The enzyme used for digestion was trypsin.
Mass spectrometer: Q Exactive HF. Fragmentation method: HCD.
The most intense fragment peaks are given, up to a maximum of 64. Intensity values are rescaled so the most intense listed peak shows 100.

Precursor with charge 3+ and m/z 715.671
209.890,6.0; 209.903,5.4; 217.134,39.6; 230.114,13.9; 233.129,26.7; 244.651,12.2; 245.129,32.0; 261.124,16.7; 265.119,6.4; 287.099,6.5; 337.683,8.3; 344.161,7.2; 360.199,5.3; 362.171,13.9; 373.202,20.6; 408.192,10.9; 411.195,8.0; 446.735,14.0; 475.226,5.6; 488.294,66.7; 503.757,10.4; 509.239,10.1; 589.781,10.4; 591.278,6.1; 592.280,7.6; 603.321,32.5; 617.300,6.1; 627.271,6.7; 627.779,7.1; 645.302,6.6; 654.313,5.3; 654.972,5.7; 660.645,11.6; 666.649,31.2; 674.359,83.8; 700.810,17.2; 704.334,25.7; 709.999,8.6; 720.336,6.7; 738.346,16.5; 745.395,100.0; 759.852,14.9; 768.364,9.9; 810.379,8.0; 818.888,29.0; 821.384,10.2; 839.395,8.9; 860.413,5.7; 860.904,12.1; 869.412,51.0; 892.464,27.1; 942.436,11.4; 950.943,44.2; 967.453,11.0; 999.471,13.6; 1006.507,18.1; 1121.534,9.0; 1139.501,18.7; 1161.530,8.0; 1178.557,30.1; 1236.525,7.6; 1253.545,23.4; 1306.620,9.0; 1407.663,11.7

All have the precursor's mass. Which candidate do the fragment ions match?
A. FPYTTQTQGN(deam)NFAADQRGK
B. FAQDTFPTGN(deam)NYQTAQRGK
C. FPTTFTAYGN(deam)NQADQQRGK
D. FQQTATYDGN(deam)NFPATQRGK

A fits best. The b and y ion matches total 30 for A, 3 for B, 5 for C and 3 for D.

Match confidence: 0.98
Explained peaks: 217.13 is a2; 230.11 is int TQ; 233.13 is int PY-28; 244.65 is y4^2; 245.13 is b2; 261.12 is int PY; 265.12 is int YT; 287.10 is int GN(deam)N; 337.68 is y6^2; 344.16 is int PYT-18; 362.17 is int PYT; 373.20 is y7^2; 408.19 is b3; 446.74 is y8^2; 488.29 is y4; 503.76 is y9^2; 509.24 is b4; 589.78 is y11^2; 591.28 is int PYTTQ; 592.28 is b5-18; 603.32 is y5; 645.30 is y12-17^2; 666.65 is y18^3; 674.36 is y6; 704.33 is y13^2; 710.00 is p-17^3; 720.34 is b6-18; 738.35 is b6; 745.40 is y7; 759.85 is y14-17^2; 768.36 is y14^2; 810.38 is y15-17^2; 818.89 is y15^2; 821.38 is b7-18; 839.40 is b7; 860.41 is y16-18^2; 860.90 is y16-17^2; 869.41 is y16^2; 892.46 is y8; 942.44 is y17-17^2; 950.94 is y17^2; 967.45 is b8; 999.47 is y18^2; 1006.51 is y9; 1121.53 is y10; 1139.50 is b10; 1161.53 is y11-17; 1178.56 is y11; 1236.53 is b11-17; 1253.55 is b11; 1306.62 is y12; 1407.66 is y13